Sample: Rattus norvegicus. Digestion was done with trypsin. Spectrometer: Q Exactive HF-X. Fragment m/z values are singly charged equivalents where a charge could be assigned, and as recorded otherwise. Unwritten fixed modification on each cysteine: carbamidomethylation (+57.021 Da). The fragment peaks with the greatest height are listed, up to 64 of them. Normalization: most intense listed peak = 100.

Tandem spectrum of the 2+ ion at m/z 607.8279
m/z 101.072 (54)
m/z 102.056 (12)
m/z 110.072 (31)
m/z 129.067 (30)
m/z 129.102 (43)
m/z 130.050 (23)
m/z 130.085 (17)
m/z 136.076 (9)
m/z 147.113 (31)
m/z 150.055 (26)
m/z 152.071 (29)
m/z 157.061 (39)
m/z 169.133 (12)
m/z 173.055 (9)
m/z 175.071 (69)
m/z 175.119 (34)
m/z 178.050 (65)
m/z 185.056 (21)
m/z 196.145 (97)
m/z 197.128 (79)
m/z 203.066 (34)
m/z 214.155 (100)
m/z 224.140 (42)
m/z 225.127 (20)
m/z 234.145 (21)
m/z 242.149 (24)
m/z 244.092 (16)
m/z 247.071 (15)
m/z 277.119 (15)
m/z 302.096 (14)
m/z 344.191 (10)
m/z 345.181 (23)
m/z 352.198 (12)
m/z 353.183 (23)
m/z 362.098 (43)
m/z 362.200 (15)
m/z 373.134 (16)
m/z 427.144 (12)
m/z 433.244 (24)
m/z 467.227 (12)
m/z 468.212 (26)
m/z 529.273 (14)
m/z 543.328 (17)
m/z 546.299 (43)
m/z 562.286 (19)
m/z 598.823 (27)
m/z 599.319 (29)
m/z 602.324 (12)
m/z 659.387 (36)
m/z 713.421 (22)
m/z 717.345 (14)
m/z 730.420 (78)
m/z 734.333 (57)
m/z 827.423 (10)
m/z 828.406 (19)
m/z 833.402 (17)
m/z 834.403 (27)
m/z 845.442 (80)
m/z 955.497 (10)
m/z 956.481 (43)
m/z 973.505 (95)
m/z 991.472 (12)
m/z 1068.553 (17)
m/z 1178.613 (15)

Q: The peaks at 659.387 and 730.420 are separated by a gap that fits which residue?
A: The gap equals 71.033 and corresponds to alanine (A), which has a residue mass of 71.037.

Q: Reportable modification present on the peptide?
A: None.

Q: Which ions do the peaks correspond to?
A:
a2	214.155
y8	973.505
y7	845.442
y6	730.420
a1	101.072
y1-H2O	129.102
y8-NH3	956.481
y4	546.299
b2-H2O	224.140
y5	659.387
y1	147.113
parent-NH3(2+)	599.319
parent-H2O(2+)	598.823
b4-NH3	468.212
b2	242.149
b3-NH3	353.183
y1-NH3	130.085
internal QD	244.092
y4-NH3	529.273
b4-H2O	467.227
immonium E	102.056
b3-H2O	352.198
y8-H2O	955.497

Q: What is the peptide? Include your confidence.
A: QIQDAINREK
Match probability: 0.99
Not ruled out: none found

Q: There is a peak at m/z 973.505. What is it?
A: Ion: y8. m/z: 973.505. Corresponds to the last 8 residues (QDAINREK), charge 1+.

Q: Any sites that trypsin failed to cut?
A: After R8; 1 in total.

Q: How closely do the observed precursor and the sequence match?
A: The computed m/z is 607.8280; the error is therefore -0.2 ppm.

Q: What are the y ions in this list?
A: y1, y4, y5, y6, y7 and y8.